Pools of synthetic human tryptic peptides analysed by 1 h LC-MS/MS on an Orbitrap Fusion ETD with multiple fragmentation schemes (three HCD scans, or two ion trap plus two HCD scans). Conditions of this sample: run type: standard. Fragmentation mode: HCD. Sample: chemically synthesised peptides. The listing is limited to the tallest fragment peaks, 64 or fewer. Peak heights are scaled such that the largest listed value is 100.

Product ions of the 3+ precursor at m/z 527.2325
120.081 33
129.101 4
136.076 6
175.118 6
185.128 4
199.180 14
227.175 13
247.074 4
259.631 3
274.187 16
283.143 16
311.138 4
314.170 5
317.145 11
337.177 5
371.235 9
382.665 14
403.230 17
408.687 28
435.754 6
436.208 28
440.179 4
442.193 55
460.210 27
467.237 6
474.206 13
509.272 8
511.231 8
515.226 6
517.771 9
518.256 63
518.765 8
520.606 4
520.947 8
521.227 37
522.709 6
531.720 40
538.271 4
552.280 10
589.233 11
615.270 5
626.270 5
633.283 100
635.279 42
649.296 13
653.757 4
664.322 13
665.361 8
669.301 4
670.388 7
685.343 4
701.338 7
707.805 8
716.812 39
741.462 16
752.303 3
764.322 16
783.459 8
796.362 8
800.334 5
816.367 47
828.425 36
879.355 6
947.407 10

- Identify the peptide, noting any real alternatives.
  FYRFSDMDDEVR - near certain

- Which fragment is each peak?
  y1: 175.118
y2: 274.187
y3: 403.230
y4: 518.256
y4^2+: 259.631
y5: 633.283
y5^2+: 317.145
y6: 764.322
y6^2+: 382.665
y7: 879.355
y7^2+: 440.179
y10^2+: 635.279
y11^2+: 716.812
b2: 311.138
b3: 467.237
b5: 701.338
b6: 816.367
b6^2+: 408.687
b7: 947.407
b7^2+: 474.206
b8^2+: 531.720
b9^2+: 589.233
b10^2+: 653.757
y5-18: 615.270
y10-18^2+: 626.270
y11-18^2+: 707.805
a2: 283.143
precursor-18^3+: 521.227
internal-DM: 247.074
imm F: 120.081
imm Y: 136.076

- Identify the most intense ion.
  The peak at m/z 633.283 is the ion y5, which here means the last 5 residues (DDEVR), charge 1+.